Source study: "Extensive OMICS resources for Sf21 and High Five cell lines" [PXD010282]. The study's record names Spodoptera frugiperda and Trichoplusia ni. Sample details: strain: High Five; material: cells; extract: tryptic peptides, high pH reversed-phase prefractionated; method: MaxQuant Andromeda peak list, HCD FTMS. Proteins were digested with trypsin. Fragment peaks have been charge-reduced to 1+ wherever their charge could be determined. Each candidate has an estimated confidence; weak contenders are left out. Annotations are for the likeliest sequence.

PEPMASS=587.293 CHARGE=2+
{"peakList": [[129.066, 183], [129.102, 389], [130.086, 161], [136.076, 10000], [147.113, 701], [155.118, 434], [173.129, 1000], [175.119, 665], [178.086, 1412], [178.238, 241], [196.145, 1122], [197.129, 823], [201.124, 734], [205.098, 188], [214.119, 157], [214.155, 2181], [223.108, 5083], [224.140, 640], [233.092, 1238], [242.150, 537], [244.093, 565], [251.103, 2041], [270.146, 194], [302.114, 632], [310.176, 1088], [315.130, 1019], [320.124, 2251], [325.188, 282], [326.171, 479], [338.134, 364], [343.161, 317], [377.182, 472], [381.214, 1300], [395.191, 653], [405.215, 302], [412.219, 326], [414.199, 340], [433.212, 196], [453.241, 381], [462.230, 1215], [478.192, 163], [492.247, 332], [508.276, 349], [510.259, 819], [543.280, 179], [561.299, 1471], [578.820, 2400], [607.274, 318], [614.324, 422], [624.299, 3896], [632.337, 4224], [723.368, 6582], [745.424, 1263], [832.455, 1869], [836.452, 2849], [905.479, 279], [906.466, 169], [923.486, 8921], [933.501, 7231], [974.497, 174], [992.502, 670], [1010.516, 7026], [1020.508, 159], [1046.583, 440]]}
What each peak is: y1-18 129.10, y1-17 130.09, imm. Y 136.08, y1 147.11, internal SL-28 173.13, internal SL 201.12, internal VN 214.12, a2 223.11, b2-18 233.09, internal NE 244.09, b2 251.10, y2 310.18, internal NEA 315.13, b3-18 320.12, b3 338.13, internal VNE 343.16, y3 381.21, internal VNEA 414.20, b4-18 433.21, y8-18(2+) 453.24, internal NEAY 478.19, y4-18 492.25, y4 510.26, y5-17 607.27, y5 624.30, y6 723.37, y7 836.45, y8-18 905.48, y8-17 906.47, y8 923.49, y9-18 992.50, y9 1010.52
Possible sequences: {"YSSLVNEAYK": "99%"}
Modifications: none; Molecular formula: C53H80N12O18; Calculated mass: 1172.5714 Da; Bonds covered: 9 of 9; Order not fixed by the main ion series: none